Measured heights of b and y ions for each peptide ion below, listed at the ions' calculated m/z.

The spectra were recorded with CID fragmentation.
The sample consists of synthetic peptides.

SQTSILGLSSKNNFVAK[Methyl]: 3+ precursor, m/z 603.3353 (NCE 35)
216.098 80 b2
317.146 20 b3
461.261 10 y8++
504.777 30 y9++
561.319 10 y10++
589.830 100 y11++
646.372 70 y12++
702.914 60 y13++
706.388 10 y6
746.430 370 y14++
788.920 50 b15++
796.954 999 y15++

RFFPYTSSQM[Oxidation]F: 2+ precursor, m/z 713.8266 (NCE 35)
304.177 50 b2
313.122 170 y2
406.708 10 b6++
441.180 60 y3
450.224 40 b7++
451.245 619 b3
528.212 100 y4
548.298 60 b4
557.769 50 b9++
615.244 160 y5
631.287 999 b10++
812.409 350 b6
879.355 20 y7
899.441 180 b7
976.408 529 y8
986.473 110 b8
1114.532 230 b9
1123.476 40 y9
1261.567 10 b10

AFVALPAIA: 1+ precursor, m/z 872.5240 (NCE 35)
318.181 10 b3
371.229 180 y4
389.218 30 b4
484.313 20 y5
502.302 160 b5
555.350 20 y6
599.355 30 b6
670.392 180 b7
783.476 999 b8

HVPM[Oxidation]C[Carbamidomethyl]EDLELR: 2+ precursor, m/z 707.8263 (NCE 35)
237.135 180 b2
288.203 30 y2
530.330 50 y4
589.763 270 y9++
639.297 70 y10++
885.323 30 b7
1127.450 40 b9
1178.518 999 y9

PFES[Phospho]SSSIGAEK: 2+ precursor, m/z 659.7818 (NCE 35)
245.128 430 b2
276.155 120 y2
346.185 120 y7++
347.193 170 y3
374.171 729 b3
404.214 410 y4
473.200 20 y9++
517.298 240 y5
537.721 130 y10++
541.169 20 b4
604.330 280 y6
611.255 999 y11++
628.201 400 b5
691.362 300 y7
715.233 40 b6
778.394 160 y8
915.350 60 b8
945.392 350 y9
972.371 10 b9
1043.408 90 b10
1074.435 110 y10
1172.451 200 b11
1221.504 130 y11

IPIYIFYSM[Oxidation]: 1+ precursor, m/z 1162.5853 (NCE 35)
416.149 50 y3
487.292 420 b4
563.217 150 y4
600.376 430 b5
676.301 170 y5
747.444 659 b6
839.364 230 y6
910.507 999 b7
952.448 50 y7
997.539 240 b8
1049.501 100 y8

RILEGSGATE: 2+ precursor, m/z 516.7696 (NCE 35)
148.060 70 y1
249.108 599 y2
270.192 50 b2
320.145 30 y3
377.167 70 y4
383.277 240 b3
392.719 70 b8++
443.243 769 b9++
464.199 60 y5
512.319 100 b4
569.341 60 b5
650.263 170 y7
656.373 190 b6
713.394 80 b7
763.347 50 y8
784.431 999 b8
885.479 619 b9

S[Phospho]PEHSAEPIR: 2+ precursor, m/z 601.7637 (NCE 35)
175.119 20 y1
265.058 10 b2
385.256 220 y3
394.101 40 b3
405.217 999 y7++
409.639 10 b7++
469.738 280 y8++
514.298 90 y4
518.265 599 y9++
531.160 50 b4
585.336 120 y5
618.192 10 b5
672.367 180 y6
689.229 30 b6
809.426 350 y7
818.272 90 b7
1028.408 20 b9

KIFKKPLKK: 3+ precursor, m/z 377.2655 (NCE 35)
147.113 30 y1
242.186 10 b2
243.176 30 y4++
307.223 130 y5++
323.226 90 b5++
371.271 999 y6++
371.752 769 b6++
389.255 20 b3
428.294 20 b7++
444.805 80 y7++
485.345 80 y4
492.342 130 b8++
501.347 240 y8++
517.350 80 b4
645.445 20 b5
742.497 10 b6

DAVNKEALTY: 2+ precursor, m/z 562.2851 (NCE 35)
182.081 266 y1
187.071 89 b2
264.642 55 b5++
283.129 755 y2
286.140 166 b3
396.213 155 y3
400.183 67 b4
421.224 22 b8++
467.250 55 y4
469.253 344 y8++
471.748 755 b9++
504.772 33 y9++
528.278 55 b5
596.293 55 y5
657.320 67 b6
724.388 111 y6
728.357 222 b7
838.430 444 y7
841.441 999 b8
937.499 100 y8
942.489 721 b9

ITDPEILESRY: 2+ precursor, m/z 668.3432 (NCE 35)
215.139 80 b2
330.166 160 b3
338.182 60 y2
425.214 619 y3
427.219 30 b4
455.237 70 y7++
503.764 430 y8++
554.257 470 y4
556.261 140 b5
561.277 370 y9++
577.806 809 b10++
611.801 50 y10++
780.425 210 y6
782.429 230 b7
909.468 60 y7
911.472 160 b8
998.504 20 b9
1006.520 999 y8
1121.547 639 y9
1154.605 30 b10
1222.595 80 y10

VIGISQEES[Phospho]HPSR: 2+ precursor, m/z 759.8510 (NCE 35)
213.160 10 b2
262.151 40 y2
270.181 230 b3
359.204 709 y3
383.265 120 b4
396.655 40 y6++
461.177 30 y7++
470.297 100 b5
496.263 290 y4
525.206 40 y8++
568.722 130 y9++
598.356 70 b6
625.264 140 y10++
629.279 140 b11++
653.775 999 y11++
663.261 190 y5
672.795 30 b12++
727.398 360 b7
792.304 120 y6
856.441 80 b8
921.346 50 y7
1049.405 30 y8
1136.437 440 y9
1160.498 140 b10
1257.551 20 b11
1306.542 90 y11
1344.583 50 b12

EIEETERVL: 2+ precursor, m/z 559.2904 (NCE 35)
231.170 180 y2
243.134 150 b2
258.661 250 y4++
309.184 30 y5++
372.177 80 b3
373.706 30 y6++
387.271 529 y3
438.227 190 y7++
444.209 270 b7++
493.743 999 b8++
501.219 80 b4
516.314 609 y4
602.267 70 b5
617.362 899 y5
731.309 50 b6
746.404 480 y6
875.447 539 y7
887.411 240 b7
986.479 220 b8